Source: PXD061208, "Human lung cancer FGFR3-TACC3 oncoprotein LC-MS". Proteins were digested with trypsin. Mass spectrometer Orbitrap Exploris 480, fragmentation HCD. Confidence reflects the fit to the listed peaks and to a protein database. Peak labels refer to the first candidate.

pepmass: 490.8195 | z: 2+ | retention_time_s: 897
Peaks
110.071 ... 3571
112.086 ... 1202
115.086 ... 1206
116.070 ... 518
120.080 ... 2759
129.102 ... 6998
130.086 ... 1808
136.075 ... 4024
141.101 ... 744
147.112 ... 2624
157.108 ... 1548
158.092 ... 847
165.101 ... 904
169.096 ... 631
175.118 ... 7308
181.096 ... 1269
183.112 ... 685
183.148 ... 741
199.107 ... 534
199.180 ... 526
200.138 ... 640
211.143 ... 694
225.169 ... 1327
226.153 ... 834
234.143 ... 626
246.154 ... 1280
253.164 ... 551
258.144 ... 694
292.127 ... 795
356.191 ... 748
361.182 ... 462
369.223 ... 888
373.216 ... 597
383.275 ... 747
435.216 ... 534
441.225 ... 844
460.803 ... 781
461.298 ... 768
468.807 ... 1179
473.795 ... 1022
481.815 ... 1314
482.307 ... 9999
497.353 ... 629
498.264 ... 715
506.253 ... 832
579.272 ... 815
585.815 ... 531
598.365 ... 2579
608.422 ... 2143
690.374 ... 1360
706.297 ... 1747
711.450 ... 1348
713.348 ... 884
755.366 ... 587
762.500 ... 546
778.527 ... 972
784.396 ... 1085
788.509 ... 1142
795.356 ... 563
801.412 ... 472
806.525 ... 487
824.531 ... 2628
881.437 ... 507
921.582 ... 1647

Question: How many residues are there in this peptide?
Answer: The peptide is 8 residues long.

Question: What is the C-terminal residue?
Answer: It is arginine (R).

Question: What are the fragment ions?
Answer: 175.118 y1 +R | 373.216 y3 +PT | 598.365 y5 +PK | 711.450 y6 +L | 824.531 y7 +I | 383.275 b3 +RIL | 608.422 b5 +PK | 806.525 b7 +PT | 157.108 y1-18 | 158.092 y1-17 | 356.191 y3-17 | 253.164 b2-17 | 788.509 b7-18 | 778.527 a7 | 481.815 p-18^2 | 482.307 p-17^2 | 112.086 imm R-17

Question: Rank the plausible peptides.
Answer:
- RILPKPTR, 0.99

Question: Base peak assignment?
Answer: Ion p-17^2 is the peak at m/z 482.307: the whole peptide after loss of ammonia.